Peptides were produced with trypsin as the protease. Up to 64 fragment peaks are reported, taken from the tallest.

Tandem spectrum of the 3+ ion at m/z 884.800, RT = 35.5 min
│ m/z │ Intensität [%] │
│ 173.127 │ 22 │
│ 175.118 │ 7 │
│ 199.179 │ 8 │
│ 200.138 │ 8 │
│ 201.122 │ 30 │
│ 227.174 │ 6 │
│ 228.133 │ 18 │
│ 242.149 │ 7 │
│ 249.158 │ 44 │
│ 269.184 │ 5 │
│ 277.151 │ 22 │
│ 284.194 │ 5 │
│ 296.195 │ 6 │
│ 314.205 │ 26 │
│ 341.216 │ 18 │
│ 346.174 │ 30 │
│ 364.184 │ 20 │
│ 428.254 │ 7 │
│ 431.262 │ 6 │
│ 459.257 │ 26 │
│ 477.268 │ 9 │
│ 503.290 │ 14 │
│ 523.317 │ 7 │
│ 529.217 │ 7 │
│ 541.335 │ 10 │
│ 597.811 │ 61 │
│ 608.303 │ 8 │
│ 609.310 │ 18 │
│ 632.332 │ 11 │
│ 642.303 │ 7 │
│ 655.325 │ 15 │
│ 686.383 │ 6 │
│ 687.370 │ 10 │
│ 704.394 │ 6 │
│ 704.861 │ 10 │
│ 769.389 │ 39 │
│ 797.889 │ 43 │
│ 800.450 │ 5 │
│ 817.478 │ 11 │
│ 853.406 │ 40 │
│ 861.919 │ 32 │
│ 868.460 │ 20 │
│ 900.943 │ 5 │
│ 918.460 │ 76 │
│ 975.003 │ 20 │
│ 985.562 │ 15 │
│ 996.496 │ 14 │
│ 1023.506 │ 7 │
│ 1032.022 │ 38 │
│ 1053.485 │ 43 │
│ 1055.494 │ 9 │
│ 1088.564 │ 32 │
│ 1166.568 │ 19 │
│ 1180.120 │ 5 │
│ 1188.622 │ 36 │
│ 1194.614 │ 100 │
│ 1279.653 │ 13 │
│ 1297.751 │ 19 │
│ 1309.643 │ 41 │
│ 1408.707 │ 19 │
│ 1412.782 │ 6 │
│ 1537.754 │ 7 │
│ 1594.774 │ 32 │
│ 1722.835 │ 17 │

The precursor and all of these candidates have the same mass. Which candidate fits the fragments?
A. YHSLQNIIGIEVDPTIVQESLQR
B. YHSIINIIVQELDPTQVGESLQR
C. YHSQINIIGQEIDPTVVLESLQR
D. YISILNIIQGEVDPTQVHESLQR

Result: D, YISILNIIQGEVDPTQVHESLQR. Matching the b and y ions to the spectrum gives 3 for A, 3 for B, 3 for C and 26 for D.

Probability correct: 90%
Identified fragments:
  173.127 IS-CO internal
  175.118 y1
  199.179 IL-CO internal
  200.138 LN-CO internal
  201.122 IS internal
  227.174 IL internal
  228.133 LN internal
  242.149 IQ internal
  249.158 a2
  277.151 b2
  296.195 ISI-H2O internal
  314.205 ISI internal
  341.216 ILN internal
  346.174 b3-H2O
  364.184 b3
  459.257 b4-H2O
  477.268 b4
  503.290 y4
  597.811 y10^2
  632.332 y5
  655.325 y11^2
  686.383 b6-H2O
  687.370 b6-NH3
  704.394 b6
  704.861 y12^2
  769.389 y6
  797.889 y14^2
  800.450 b7-NH3
  817.478 b7
  853.406 y15-NH3^2
  861.919 y15^2
  868.460 y7
  918.460 y16^2
  975.003 y17^2
  1023.506 y18-NH3^2
  1032.022 y18^2
  1088.564 y19^2
  1188.622 y21^2
  1194.614 y10
  1309.643 y11
  1408.707 y12
  1537.754 y13
  1594.774 y14
  1722.835 y15